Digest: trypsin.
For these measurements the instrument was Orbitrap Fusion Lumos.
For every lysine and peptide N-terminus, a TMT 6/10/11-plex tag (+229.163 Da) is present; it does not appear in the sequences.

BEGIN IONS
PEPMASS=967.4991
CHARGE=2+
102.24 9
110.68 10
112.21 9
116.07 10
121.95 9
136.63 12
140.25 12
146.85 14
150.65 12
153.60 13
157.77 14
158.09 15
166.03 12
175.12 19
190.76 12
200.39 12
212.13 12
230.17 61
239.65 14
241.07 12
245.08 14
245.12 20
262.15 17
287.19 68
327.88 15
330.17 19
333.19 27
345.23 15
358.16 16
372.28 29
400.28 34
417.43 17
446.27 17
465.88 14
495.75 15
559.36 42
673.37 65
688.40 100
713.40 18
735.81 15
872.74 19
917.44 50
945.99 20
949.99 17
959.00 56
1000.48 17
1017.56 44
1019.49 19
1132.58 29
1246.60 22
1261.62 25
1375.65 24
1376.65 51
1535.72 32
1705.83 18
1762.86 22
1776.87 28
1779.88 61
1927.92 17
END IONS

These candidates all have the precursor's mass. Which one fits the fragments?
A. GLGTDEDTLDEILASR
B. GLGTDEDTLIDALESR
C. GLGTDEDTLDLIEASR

Pick A, GLGTDEDTLDEILASR. How many b and y ions does each candidate match? 16 for A, 10 for B and 13 for C.

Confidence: near certain
Matched peaks:
- y1-NH3+, 158.09
- y1+, 175.12
- cleaved tag, 230.17
- internal DE, 245.08
- y2-NH3+, 245.12
- y2+, 262.15
- b1+, 287.19
- internal DTL, 330.17
- y3+, 333.19
- internal LDE, 358.16
- a2+, 372.28
- b2+, 400.28
- y4+, 446.27
- y5+, 559.36
- b5+, 673.37
- y6+, 688.40
- b7+, 917.44
- b8-H2O+, 1000.48
- y9+, 1017.56
- y10+, 1132.58
- b10+, 1246.60
- y11+, 1261.62
- b11+, 1375.65
- y12+, 1376.65